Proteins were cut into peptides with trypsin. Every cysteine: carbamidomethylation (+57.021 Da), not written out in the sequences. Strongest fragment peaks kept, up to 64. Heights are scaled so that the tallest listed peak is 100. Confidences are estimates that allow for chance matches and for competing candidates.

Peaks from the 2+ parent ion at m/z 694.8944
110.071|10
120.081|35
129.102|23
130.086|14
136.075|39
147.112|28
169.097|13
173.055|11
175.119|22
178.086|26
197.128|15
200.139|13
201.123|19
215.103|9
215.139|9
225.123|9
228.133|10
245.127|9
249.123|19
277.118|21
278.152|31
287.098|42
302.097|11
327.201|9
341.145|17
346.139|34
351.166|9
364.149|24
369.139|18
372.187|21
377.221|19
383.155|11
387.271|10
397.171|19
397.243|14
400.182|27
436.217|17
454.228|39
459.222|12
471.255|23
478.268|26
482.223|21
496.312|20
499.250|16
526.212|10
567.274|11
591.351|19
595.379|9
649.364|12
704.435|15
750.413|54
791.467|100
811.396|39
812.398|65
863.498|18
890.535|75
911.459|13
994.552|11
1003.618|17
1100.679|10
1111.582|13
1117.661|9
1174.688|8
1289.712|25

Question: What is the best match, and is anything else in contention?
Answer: VN(+0.98)GNLVALLTVM(+15.99)K - 99%

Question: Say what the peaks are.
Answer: 129.102 -> y1-H2O; 130.086 -> y1-NH3; 147.112 -> y1; 215.103 -> b2; 277.118 -> y2-NH3; 287.098 -> N(+0.98)GN internal; 327.201 -> NLV internal; 369.139 -> b4-NH3; 400.182 -> N(+0.98)GNL internal; 471.255 -> a5; 482.223 -> b5-NH3; 499.250 -> b5; 791.467 -> y7; 890.535 -> y8; 1003.618 -> y9; 1117.661 -> y10; 1174.688 -> y11; 1289.712 -> y12

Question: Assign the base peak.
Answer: The ion y7 gives the peak at m/z 791.467; it corresponds to the last 7 residues (ALLTVMK), charge 1+.

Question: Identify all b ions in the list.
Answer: b2 and b5.

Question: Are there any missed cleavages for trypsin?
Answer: None present.

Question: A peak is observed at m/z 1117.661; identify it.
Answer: m/z 1117.661 is labelled y10, which refers to the last 10 residues (NLVALLTVMK), charge 1+.